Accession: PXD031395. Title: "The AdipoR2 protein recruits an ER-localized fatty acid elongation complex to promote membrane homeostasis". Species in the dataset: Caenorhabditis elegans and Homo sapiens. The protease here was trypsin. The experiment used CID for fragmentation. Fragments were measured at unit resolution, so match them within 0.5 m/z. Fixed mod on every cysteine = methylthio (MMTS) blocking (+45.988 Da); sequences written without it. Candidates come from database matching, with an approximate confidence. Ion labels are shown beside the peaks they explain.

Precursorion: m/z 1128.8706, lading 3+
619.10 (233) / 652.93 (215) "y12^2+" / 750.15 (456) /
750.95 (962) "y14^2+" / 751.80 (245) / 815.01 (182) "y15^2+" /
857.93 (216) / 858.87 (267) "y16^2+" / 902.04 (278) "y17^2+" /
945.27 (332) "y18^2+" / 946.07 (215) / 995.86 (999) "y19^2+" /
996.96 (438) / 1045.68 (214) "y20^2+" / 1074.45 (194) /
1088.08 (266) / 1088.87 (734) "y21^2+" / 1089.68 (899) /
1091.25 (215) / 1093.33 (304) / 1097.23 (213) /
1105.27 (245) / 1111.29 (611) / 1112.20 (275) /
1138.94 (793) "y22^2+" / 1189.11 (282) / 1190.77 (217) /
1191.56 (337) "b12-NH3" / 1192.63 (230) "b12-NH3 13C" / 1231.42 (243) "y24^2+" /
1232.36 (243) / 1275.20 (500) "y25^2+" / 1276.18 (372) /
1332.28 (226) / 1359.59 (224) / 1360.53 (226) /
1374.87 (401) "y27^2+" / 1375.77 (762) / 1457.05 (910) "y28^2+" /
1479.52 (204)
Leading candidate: QSSGLYSLSSVVSVTSSSQPVTCN[Deamidated]VAHPATN[Deamidated]TK (prob. 40%); alternatively QSSGLYSLSSVVSVTSSSQ[Deamidated]PVTCNVAHPATN[Deamidated]TK (prob. 20%); alternatively QSSGLYSLSSVVSVTSSSQ[Deamidated]PVTCN[Deamidated]VAHPATNTK (prob. 20%); alternatively another sequence or form (prob. 20%)